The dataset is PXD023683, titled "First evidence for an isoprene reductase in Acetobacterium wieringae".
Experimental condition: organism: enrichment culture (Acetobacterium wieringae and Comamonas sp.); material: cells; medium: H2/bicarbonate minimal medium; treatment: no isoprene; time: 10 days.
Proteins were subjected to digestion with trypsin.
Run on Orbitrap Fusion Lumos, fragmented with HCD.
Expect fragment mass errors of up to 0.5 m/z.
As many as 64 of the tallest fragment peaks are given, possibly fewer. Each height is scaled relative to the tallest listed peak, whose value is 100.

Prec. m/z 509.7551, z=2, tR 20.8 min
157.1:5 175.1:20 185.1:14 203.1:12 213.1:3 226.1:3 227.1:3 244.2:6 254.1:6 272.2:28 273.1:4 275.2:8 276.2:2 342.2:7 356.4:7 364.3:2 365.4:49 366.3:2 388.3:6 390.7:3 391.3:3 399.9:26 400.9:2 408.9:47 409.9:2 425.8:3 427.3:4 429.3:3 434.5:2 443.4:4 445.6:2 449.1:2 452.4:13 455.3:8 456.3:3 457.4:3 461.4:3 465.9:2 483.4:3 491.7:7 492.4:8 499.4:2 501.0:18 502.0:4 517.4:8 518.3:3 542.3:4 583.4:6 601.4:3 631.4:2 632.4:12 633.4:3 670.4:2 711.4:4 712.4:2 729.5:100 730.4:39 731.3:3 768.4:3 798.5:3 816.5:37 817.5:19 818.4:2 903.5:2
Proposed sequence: DSSPDEIKK
Match confidence: 0.99
Modified residues: none
Precursor mass error: -2.2 ppm
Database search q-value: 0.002
Residues whose order the peaks leave open: none
Fragment matches:
| m/z | ion |
|---|---|
| 175.1 | a2 |
| 185.1 | b2-18 |
| 203.1 | b2 |
| 272.2 | b3-18 |
| 275.2 | y2 |
| 365.4 | y6^2 |
| 388.3 | y3 |
| 399.9 | y7-18^2 |
| 408.9 | y7^2 |
| 452.4 | y8^2 |
| 499.4 | y4-18 |
| 501.0 | prec-18^2 |
| 517.4 | y4 |
| 518.3 | y4 isotope |
| 631.4 | b6 |
| 632.4 | y5 |
| 633.4 | y5 isotope |
| 711.4 | y6-18 |
| 729.5 | y6 |
| 730.4 | y6 isotope |
| 798.5 | y7-18 |
| 816.5 | y7 |
| 817.5 | y7 isotope |
| 903.5 | y8 |